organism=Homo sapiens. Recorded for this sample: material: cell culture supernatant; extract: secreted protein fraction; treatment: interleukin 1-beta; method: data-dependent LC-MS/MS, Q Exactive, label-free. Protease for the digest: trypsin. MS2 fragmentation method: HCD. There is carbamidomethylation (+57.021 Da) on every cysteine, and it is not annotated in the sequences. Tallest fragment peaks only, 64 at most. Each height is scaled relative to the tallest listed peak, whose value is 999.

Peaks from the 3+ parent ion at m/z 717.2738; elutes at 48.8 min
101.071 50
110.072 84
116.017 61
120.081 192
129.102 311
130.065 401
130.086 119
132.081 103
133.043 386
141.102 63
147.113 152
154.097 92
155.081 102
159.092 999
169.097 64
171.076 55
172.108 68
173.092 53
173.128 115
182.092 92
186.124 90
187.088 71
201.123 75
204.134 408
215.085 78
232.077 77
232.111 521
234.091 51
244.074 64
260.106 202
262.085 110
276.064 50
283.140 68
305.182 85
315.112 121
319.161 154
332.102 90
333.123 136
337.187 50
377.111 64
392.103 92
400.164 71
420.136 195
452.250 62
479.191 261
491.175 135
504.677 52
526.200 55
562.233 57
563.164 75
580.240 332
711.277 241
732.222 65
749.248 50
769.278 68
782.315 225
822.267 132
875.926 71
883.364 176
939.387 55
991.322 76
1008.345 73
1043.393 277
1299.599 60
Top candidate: CVCACGNWVCTAMTCDGK, very high
Mods: only the fixed ones; Chemical formula: C83H132N26O29S6; Monoisotopic mass: 2148.7978 Da; Precursor error: +0.8 ppm; Intensity explained: 72%; Bonds covered: 14 of 17; From protein: Follistatin-related protein 1 (FSTL1, Q12841); Species: Homo sapiens; Measured neutral mass: 2148.800 Da; Residues whose order the peaks leave open: C1-V2, C5-N7
Peak assignments:
101.071 50 unassigned
110.072 84 unassigned
116.017 61 unassigned
120.081 192 unassigned
129.102 311 y1-18
130.065 401 unassigned
130.086 119 y1-17
132.081 103 unassigned
133.043 386 a1
141.102 63 unassigned
147.113 152 y1
154.097 92 unassigned
155.081 102 internal TA-18
159.092 999 imm. W
169.097 64 unassigned
171.076 55 unassigned
172.108 68 unassigned
173.092 53 internal TA
173.128 115 unassigned
182.092 92 unassigned
186.124 90 y2-18
187.088 71 unassigned
201.123 75 unassigned
204.134 408 y2
215.085 78 unassigned
232.077 77 internal CA
232.111 521 a2
234.091 51 internal CT-28
244.074 64 internal CT-18
260.106 202 b2
262.085 110 internal CT
276.064 50 internal CD
283.140 68 unassigned
305.182 85 unassigned
315.112 121 internal CTA-18
319.161 154 y3
332.102 90 internal CGN
333.123 136 internal CTA
337.187 50 unassigned
377.111 64 internal TCD
392.103 92 internal CAC
400.164 71 unassigned
420.136 195 b3
452.250 62 unassigned
479.191 261 y4
491.175 135 b4
504.677 52 unassigned
526.200 55 unassigned
562.233 57 y5-18
563.164 75 unassigned
580.240 332 y5
711.277 241 y6
732.222 65 unassigned
749.248 50 unassigned
769.278 68 unassigned
782.315 225 y7
822.267 132 b7
875.926 71 unassigned
883.364 176 y8
939.387 55 unassigned
991.322 76 b8-17
1008.345 73 b8
1043.393 277 y9
1299.599 60 unassigned